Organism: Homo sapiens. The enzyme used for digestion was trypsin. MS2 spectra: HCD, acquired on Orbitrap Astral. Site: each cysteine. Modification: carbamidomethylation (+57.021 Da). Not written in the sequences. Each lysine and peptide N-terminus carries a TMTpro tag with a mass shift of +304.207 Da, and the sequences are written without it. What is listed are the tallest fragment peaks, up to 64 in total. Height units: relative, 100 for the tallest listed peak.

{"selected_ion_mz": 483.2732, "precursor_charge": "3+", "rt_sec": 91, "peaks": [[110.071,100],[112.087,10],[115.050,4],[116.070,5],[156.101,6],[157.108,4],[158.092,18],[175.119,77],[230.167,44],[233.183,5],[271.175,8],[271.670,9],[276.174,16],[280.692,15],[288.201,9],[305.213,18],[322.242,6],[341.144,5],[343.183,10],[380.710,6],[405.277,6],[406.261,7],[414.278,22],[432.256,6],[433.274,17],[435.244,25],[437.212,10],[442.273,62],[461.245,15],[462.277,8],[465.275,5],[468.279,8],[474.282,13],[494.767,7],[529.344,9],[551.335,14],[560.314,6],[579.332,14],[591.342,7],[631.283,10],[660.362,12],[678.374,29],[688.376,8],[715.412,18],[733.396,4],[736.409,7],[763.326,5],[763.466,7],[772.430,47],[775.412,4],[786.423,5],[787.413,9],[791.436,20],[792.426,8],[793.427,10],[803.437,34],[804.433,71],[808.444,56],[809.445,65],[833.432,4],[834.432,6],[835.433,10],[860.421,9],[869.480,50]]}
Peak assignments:
175.119  y_1+ +R
288.201  y_2+ +L
529.344  y_4+ +QL
715.412  y_6+ +GE
772.430  y_7+ +G
869.480  y_8+ +P
435.244  y_8++
442.273  b_1+ +H
579.332  b_2+ +H
733.396  b_4+ +PG
157.108  y_1-H2O+
158.092  y_1-NH3+
271.175  y_2-NH3+
494.767  y_9-H2O++
414.278  a_1+
551.335  a_2+
115.050  int GG
341.144  int PGGE
110.071  immonium H
112.087  immonium R-NH3
305.213  tag ion
Rank 1: HHPGGEQLLR (0.99)
PTMs: only the fixed ones
Elemental formula: C57[13C]7H103N19[15N]2O17
Precursor mass error: -2.7 ppm
Explained intensity: 46%
Backbone bonds with an ion: 7 of 9
Taxon: Homo sapiens
Measured neutral mass: 1446.798 Da
Stretches of unproven order: G5-E6, Q7-L8